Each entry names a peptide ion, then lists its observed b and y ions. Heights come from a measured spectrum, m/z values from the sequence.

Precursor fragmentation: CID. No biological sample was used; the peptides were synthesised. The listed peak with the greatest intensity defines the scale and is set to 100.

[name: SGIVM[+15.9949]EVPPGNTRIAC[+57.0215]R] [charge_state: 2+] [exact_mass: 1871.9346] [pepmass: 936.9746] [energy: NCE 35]
- (335.150 1.4) y2
- (357.213 4.6) b4
- (406.187 8.8) y3
- (474.246 5.8) y8 2+
- (504.249 3.9) b5
- (519.271 20.9) y4
- (522.772 5.8) y9 2+
- (571.298 41.8) y10 2+
- (620.833 100.0) y11 2+
- (633.291 22.7) b6
- (675.372 16.5) y5
- (677.843 2.7) b13 2+
- (685.354 24.9) y12 2+
- (732.360 34.4) b7
- (734.385 9.7) b14 2+
- (758.872 16.9) y13 2+
- (776.420 13.0) y6
- (808.406 21.4) y14 2+
- (829.412 57.3) b8
- (864.948 42.3) y15 2+
- (890.463 23.6) y7
- (893.459 44.7) y16 2+
- (926.465 5.9) b9
- (947.484 4.1) y8
- (983.487 4.0) b10
- (1044.537 10.5) y9
- (1141.589 69.1) y10
- (1198.577 12.3) b12
- (1240.658 13.4) y11
- (1354.678 17.7) b13
- (1369.700 11.2) y12
- (1516.736 0.6) y13
- (1615.804 1.3) y14
- (1698.830 23.9) b16
$$$$

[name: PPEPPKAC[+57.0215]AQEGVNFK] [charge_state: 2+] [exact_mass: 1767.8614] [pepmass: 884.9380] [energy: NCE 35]
- (294.181 6.9) y2
- (324.155 32.5) b3
- (408.224 22.7) y3
- (421.208 2.4) b4
- (439.215 0.6) b8 2+
- (446.730 0.5) y8 2+
- (507.293 4.1) y4
- (518.261 1.6) b5
- (538.763 0.7) b10 2+
- (562.264 0.8) y10 2+
- (564.314 34.8) y5
- (603.285 2.8) b11 2+
- (626.311 5.6) y11 2+
- (631.795 2.3) b12 2+
- (646.356 15.6) b6
- (674.838 6.3) y12 2+
- (681.330 7.6) b13 2+
- (693.357 12.0) y6
- (717.393 6.2) b7
- (723.364 100.0) y13 2+
- (738.351 36.3) b14 2+
- (787.885 9.6) y14 2+
- (811.885 40.1) b15 2+
- (821.415 42.6) y7
- (836.412 51.1) y15 2+
- (892.452 6.0) y8
- (948.461 10.6) b9
- (1052.483 17.5) y9
- (1076.519 19.6) b10
- (1123.520 26.5) y10
- (1205.562 40.1) b11
- (1251.615 4.5) y11
- (1262.583 6.1) b12
- (1348.668 11.1) y12
- (1361.652 42.5) b13
- (1445.721 72.1) y13
- (1475.695 9.7) b14
- (1574.763 4.5) y14
- (1622.763 1.3) b15
- (1671.816 1.3) y15
$$$$

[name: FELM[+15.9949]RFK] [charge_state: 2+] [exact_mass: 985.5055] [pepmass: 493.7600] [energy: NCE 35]
- (147.113 3.1) y1
- (277.118 75.0) b2
- (294.181 9.5) y2
- (299.163 0.1) y4 2+
- (347.173 1.8) b5 2+
- (355.705 80.3) y5 2+
- (390.202 10.0) b3
- (420.226 34.1) y6 2+
- (450.282 14.7) y3
- (537.238 2.3) b4
- (597.318 26.0) y4
- (693.339 22.1) b5
- (710.402 100.0) y5
- (839.444 6.6) y6
- (840.407 24.0) b6
$$$$

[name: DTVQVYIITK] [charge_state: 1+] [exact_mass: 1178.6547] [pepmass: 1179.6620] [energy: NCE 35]
- (361.245 6.3) y3
- (444.209 12.5) b4
- (474.329 34.3) y4
- (543.277 42.4) b5
- (637.392 67.6) y5
- (706.341 76.7) b6
- (736.460 25.3) y6
- (819.425 100.0) b7
- (864.519 14.8) y7
- (932.509 53.8) b8
- (963.587 7.8) y8
- (1033.556 27.4) b9
- (1064.635 41.5) y9
$$$$

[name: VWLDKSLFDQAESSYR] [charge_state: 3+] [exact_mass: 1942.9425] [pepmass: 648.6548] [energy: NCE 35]
- (213.111 0.4) y3 2+
- (286.155 11.4) b2
- (321.148 0.4) y5 2+
- (338.182 1.6) y2
- (356.667 0.3) y6 2+
- (365.200 0.1) b6 2+
- (399.239 2.0) b3
- (420.696 0.7) y7 2+
- (421.742 0.1) b7 2+
- (425.214 3.1) y3
- (478.209 2.3) y8 2+
- (495.276 0.6) b8 2+
- (512.246 10.6) y4
- (514.266 1.6) b4
- (551.744 3.7) y9 2+
- (552.790 3.4) b9 2+
- (608.286 2.4) y10 2+
- (616.819 6.6) b10 2+
- (641.289 15.1) y5
- (642.361 4.0) b5
- (652.338 0.4) b11 2+
- (712.326 10.7) y6
- (715.849 2.7) y12 2+
- (716.859 7.6) b12 2+
- (729.393 1.2) b6
- (760.375 2.4) b13 2+
- (773.363 13.4) y13 2+
- (803.891 0.7) b14 2+
- (829.905 100.0) y14 2+
- (840.385 3.2) y7
- (842.477 3.6) b7
- (885.423 0.9) b15 2+
- (922.944 4.0) y15 2+
- (955.412 2.5) y8
- (989.545 3.3) b8
- (1102.480 1.4) y9
- (1104.572 1.7) b9
- (1215.564 0.1) y10
- (1232.631 0.5) b10
- (1302.596 0.2) y11
- (1303.668 0.6) b11
$$$$

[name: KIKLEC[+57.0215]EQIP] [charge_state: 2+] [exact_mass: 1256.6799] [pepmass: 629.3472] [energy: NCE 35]
- (229.155 4.8) y2
- (242.186 3.6) b2
- (357.213 2.1) y3
- (370.281 5.3) b3
- (451.244 3.8) b7 2+
- (483.365 10.7) b4
- (486.256 3.9) y4
- (508.758 4.8) y8 2+
- (515.273 16.2) b8 2+
- (565.300 11.5) y9 2+
- (571.816 100.0) b9 2+
- (612.408 29.3) b5
- (646.286 2.0) y5
- (772.439 5.7) b6
- (775.329 3.2) y6
- (888.413 1.9) y7
- (901.481 13.4) b7
- (1016.508 3.1) y8
- (1029.540 11.4) b8
- (1129.592 8.6) y9
- (1142.624 10.5) b9
$$$$